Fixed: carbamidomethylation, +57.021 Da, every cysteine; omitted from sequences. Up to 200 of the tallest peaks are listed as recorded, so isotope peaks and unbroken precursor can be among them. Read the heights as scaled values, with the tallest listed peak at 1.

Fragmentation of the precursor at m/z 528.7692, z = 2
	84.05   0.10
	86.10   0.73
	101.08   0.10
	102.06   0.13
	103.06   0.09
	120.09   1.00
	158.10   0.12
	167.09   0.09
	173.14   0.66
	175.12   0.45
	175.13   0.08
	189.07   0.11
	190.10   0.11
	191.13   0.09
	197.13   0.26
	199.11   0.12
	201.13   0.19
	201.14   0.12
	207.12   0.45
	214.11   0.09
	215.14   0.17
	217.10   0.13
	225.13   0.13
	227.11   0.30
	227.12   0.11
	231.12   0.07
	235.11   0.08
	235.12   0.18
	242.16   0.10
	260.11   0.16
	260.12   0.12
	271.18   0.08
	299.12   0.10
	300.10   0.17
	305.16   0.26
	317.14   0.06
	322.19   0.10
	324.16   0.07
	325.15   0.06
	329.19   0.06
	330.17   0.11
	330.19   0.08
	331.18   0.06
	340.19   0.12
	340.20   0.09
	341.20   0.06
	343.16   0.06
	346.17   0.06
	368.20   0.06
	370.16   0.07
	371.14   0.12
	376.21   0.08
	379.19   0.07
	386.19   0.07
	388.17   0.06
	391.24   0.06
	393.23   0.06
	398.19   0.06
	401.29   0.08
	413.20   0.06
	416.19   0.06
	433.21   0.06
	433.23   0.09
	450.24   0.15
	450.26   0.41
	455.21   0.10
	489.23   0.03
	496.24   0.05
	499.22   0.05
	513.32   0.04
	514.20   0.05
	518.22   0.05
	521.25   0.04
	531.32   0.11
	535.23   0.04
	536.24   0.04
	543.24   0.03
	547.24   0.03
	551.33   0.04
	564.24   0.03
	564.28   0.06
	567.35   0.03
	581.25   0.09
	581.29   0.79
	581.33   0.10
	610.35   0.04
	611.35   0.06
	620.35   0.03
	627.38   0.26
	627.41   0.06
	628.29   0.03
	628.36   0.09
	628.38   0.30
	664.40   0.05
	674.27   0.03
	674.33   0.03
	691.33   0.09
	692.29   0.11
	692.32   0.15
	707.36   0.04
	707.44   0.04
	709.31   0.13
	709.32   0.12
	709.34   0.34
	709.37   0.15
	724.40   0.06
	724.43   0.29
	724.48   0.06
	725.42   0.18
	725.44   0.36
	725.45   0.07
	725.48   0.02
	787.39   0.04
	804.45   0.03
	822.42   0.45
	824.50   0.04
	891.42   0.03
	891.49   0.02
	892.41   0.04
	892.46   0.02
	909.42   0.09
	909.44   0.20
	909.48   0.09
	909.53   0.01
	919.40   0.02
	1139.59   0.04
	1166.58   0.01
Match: FSLQMGAFR
P(correct): 0.99
Calculated monoisotopic mass: 1055.5222 Da | Mass error: +1.5 ppm | Cleavages seen: 8 of 8 | Protein: Endolytic peptidoglycan transglycosylase RlpA (rlpA, O26091) | Position in protein: 248-256 | Measured neutral mass: 1055.524 Da | Order not fixed by the main ion series: none
Fragment matches:
ion	m/z
y1	175.12
a2	207.12
b2-H2O	217.10
b2	235.11
internal-MGA	260.11
y2-NH3	305.16
y2	322.19
b3-H2O	330.19
y3-NH3	376.21
internal-QMGA	388.17
y3	393.23
y4-NH3	433.21
y4	450.24
y5-NH3	564.28
y5	581.29
y6-NH3	692.32
y6	709.34
y7	822.42
y8-H2O	891.42
y8-NH3	892.41
y8	909.44
Likely co-fragmented peptide: SIEIDSNVPPEILR, 3+, precursor 527.95. Ions: b3 330.17, y3 401.29, y5 627.38, y6 724.43, y10 1139.59

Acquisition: Conditions of this sample: organism: Helicobacter pylori. The proteins were cleaved with trypsin.